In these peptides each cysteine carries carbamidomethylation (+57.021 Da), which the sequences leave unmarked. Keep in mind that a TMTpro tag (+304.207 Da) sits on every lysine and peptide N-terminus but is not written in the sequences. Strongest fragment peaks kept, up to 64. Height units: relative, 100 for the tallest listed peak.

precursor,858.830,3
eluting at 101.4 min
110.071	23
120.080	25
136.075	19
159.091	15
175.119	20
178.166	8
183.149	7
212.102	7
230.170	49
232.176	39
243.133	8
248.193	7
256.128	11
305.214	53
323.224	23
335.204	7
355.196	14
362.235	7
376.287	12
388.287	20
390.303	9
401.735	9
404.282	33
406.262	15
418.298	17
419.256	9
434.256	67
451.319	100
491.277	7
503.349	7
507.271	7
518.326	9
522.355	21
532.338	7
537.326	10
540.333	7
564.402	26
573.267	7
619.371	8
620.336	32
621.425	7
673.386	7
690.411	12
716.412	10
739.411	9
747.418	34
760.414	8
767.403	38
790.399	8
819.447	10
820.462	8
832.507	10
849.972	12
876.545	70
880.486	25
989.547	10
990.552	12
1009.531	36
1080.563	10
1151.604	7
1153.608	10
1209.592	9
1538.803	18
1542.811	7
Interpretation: EWFLEAAKDPSAVAK, very high
Elemental formula: C101[13C]21H191N21[15N]6O32 | Theoretical neutral mass: 2573.4675 Da | Observed mass: 2573.468 Da
Interpreted peaks:
120.080 → immonium F
159.091 → immonium W
243.133 → int LE
256.128 → int PSA
305.214 → intact tag
355.196 → int PSAV
406.262 → a1
434.256 → b1
451.319 → y1
522.355 → y2
619.371 → int AKD
620.336 → b2
621.425 → y3
690.411 → int AAKD
739.411 → a3
767.403 → b3
849.972 → b9 2+
876.545 → y6
880.486 → b4
1009.531 → b5
1080.563 → b6
1151.604 → b7

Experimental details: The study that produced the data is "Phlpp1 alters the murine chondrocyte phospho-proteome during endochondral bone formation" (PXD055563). Organism of origin: Mus musculus. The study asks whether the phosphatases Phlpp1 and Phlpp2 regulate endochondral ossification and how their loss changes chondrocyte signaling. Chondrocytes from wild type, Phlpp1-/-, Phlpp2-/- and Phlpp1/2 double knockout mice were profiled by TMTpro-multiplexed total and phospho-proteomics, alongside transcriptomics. Experimental condition: material: chondrocytes; extract: total protein (unenriched); fraction: 12. The digestion used trypsin. Instrument = Orbitrap Fusion Lumos.